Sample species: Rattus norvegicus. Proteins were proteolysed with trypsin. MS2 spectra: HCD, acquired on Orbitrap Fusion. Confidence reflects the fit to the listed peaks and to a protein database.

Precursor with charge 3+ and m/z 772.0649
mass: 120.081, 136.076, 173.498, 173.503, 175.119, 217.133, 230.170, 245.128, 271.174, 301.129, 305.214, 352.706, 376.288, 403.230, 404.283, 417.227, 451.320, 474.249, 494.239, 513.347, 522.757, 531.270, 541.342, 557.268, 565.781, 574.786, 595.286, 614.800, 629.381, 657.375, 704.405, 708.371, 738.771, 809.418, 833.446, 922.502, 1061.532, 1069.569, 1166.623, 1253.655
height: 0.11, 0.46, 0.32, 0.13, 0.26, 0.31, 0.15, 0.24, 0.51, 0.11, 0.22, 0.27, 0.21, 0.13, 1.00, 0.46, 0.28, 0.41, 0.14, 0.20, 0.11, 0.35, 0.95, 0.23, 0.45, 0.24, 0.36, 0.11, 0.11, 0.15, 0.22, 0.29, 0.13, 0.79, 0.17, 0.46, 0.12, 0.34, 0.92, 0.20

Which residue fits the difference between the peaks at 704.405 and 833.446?
That is a gap of 129.041, so it matches glutamate (E) (residue mass 129.043).

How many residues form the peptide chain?
It has 17 residues.

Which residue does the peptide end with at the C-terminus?
Arginine [R].

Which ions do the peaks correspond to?
175.119 -> y1 +R, 494.239 -> y4 +SMT, 595.286 -> y5 +T, 708.371 -> y6 +I, 809.418 -> y7 +T, 922.502 -> y8 +L, 1069.569 -> y9 +F, 1166.623 -> y10 +P, 1253.655 -> y11 +S, 404.283 -> b1 +[+304.2071]-V, 541.342 -> b2 +H, 271.174 -> b2++, 704.405 -> b3 +Y, 352.706 -> b3++, 833.446 -> b4 +E, 417.227 -> b4++, 474.249 -> b5++ +N, 1061.532 -> b6 +N, 531.270 -> b6++, 574.786 -> b7++ +S, 522.757 -> b6-NH3++, 565.781 -> b7-H2O++, 614.800 -> b8-NH3++, 376.288 -> a1, 513.347 -> a2, 217.133 -> int(PF-CO), 245.128 -> int(PF), 301.129 -> int(HY), 120.081 -> immonium F, 136.076 -> immonium Y, 305.214 -> cleaved tag

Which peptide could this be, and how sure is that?
[+304.2071]-VHYENNSPFLTITSMTR, 0.99

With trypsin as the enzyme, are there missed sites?
Missed cleavages: none.

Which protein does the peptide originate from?
Dolichyl-diphosphooligosaccharide--protein glycosyltransferase subunit 1 (Rpn1, P07153), residues 214 to 230.

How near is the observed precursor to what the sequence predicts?
Error -0.8 ppm vs. calculated m/z 772.0655.

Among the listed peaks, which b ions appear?
b1, b2, b3, b4, b5, b6 and b7.